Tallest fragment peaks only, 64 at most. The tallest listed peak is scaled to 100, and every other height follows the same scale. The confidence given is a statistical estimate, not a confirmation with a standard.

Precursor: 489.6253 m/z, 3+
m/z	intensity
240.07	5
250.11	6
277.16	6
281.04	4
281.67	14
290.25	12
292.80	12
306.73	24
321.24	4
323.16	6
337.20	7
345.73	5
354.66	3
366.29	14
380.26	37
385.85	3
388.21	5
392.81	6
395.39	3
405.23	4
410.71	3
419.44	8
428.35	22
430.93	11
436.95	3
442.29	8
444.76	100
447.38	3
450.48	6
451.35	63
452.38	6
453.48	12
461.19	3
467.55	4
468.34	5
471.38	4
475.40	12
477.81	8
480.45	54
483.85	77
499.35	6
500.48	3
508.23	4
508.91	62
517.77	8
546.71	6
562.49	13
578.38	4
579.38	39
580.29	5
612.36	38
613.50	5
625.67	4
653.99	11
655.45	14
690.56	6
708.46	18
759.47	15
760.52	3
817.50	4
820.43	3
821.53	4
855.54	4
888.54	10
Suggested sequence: [TMTpro]-HGLFEQK[TMTpro]
How sure: almost certain
Mods: a TMTpro tag on the N-terminus and a TMTpro tag on K7 | Formula: C55[13C]14H109N13[15N]4O17 | Calculated monoisotopic mass: 1465.8538 Da | Matched intensity: 64% | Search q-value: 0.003 | Protein's organism: Drosophila melanogaster | Observed mass: 1465.854 Da
Fragment matches: 451.35 (y1); 579.38 (y2); 290.25 (y2^2); 708.46 (y3); 855.54 (y4); 428.35 (y4^2); 442.29 (b1); 499.35 (b2); 612.36 (b3); 306.73 (b3^2); 759.47 (b4); 380.26 (b4^2); 888.54 (b5); 444.76 (b5^2); 508.91 (b6^2); 471.38 (a2); 483.85 (parent-18^3); 452.38 (y1+i); 500.48 (b2+i); 580.29 (y2+i); 613.50 (b3+i); 760.52 (b4+i)

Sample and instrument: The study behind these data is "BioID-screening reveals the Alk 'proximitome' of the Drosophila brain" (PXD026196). The sample was sourced from Drosophila melanogaster. Sample details: material: larval brain; extract: streptavidin pull-down of biotinylated proteins. Cleaved with trypsin. Instrument: Orbitrap Fusion Lumos, CID. Expect fragment mass errors of up to 0.5 m/z.